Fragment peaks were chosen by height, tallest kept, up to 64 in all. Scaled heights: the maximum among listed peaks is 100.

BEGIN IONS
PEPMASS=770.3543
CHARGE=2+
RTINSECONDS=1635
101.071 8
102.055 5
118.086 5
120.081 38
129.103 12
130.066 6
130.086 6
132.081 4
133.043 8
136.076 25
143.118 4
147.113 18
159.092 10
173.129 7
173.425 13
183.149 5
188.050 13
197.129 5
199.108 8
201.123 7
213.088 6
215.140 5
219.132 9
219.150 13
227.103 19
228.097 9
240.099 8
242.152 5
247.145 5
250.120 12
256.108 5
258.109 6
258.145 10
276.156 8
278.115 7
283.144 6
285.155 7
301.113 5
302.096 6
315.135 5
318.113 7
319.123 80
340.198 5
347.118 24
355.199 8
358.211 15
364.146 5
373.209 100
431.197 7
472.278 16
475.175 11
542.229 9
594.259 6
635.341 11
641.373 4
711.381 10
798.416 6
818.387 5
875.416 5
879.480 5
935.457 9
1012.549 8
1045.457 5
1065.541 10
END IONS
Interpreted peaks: {"imm Q": 101.071, "imm E": 102.055, "y1-H2O": 129.103, "y1-NH3": 130.086, "a1": 133.043, "imm Y": 136.076, "y1": 147.113, "imm W": 159.092, "int(VP)": 197.129, "int(PE-CO)": 199.108, "int(PE)": 227.103, "y2-H2O": 258.145, "y2": 276.156, "int(GEM)": 318.113, "a2": 319.123, "b2": 347.118, "y3-H2O": 355.199, "y3": 373.209, "int(GEMI)": 431.197, "y4": 472.278, "b3": 475.175, "y5": 635.341}
Rank 1: C(+57.02)WQGEMIYVPEK
Match confidence: very high, 99%
PTMs: carbamidomethylation on C1
Precursor mass error: +2.8 ppm
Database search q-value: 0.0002
Order taken from the database: C1-W2, G4-I7

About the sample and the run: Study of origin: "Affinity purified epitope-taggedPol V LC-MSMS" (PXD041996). Organism(s): Arabidopsis thaliana. Sample details: strain: T87 cell line; material: cultured cells; genotype: stably expressing 3xFLAG-10xHis-NRPE1 and GFP; extract: anti-FLAG affinity purified Pol V complex; medium: JPL3 medium. For digestion, trypsin was used. The spectra come from Q Exactive, and fragmentation was by HCD.